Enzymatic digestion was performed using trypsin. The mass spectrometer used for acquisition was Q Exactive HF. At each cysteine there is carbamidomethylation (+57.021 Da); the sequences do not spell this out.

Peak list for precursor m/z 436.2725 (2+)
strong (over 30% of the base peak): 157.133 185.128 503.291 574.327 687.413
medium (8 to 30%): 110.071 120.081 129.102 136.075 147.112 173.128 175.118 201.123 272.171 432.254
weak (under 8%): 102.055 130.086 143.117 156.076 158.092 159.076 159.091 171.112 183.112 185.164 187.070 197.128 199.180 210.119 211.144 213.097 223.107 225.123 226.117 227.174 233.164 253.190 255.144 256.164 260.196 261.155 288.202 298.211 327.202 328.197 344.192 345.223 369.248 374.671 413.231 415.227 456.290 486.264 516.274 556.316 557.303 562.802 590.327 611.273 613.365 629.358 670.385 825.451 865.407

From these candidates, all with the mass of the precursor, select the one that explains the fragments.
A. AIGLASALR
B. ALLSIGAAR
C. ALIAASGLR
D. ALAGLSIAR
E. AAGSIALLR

C

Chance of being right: 99%
Marked peaks: int(GL-CO) (143.117), a2 (157.133), y1-NH3 (158.092), int(AS) (159.076), int(GL) (171.112), y1 (175.118), b2 (185.128), int(LI-CO) (199.180), int(LI) (227.174), int(IAA) (256.164), y2 (288.202), b3 (298.211), y3-NH3 (328.197), y3 (345.223), b4 (369.248), y4-NH3 (415.227), y4 (432.254), y5-NH3 (486.264), y5 (503.291), y6-H2O (556.316), y6-NH3 (557.303), y6 (574.327), y7-NH3 (670.385), y7 (687.413)